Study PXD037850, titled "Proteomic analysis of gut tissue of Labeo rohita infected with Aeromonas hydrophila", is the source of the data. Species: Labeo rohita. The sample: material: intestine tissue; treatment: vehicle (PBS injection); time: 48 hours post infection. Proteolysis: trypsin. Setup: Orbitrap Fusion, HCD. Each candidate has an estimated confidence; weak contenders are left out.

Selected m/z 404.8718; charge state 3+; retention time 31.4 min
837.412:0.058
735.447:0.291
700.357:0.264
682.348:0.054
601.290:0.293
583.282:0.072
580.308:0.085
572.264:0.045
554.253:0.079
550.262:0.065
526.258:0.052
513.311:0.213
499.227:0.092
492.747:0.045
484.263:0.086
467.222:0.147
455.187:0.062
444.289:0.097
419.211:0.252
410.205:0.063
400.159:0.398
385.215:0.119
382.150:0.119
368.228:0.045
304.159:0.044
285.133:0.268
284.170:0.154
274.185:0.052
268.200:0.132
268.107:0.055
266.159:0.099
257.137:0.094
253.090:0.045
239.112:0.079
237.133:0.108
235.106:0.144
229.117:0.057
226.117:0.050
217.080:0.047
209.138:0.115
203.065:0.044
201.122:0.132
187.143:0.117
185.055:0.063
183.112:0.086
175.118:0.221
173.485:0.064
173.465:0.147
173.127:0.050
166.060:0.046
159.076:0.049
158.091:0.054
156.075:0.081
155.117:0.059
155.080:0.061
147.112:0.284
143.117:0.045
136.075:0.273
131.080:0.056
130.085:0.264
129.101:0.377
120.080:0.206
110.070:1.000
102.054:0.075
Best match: LDFHVSETHK, high
Formula: C54H81N15O17
Bonds covered: 8 of 9
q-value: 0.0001
Precursor neutral mass: 1211.594 Da
Stretches of unproven order: S6-E7
Fragment annotation:
147.112: y1
284.170: y2
385.215: y3
601.290: y5
700.357: y6
837.412: y7
419.211: y7^2
492.747: y8^2
550.262: y9^2
229.117: b2
129.101: y1-H2O
130.085: y1-NH3
266.159: y2-H2O
583.282: y5-H2O
682.348: y6-H2O
410.205: y7-H2O^2
201.122: a2
400.159: int(DFH)
455.187: int(SETH)
499.227: int(DFHV)
102.054: immonium E
110.070: immonium H
120.080: immonium F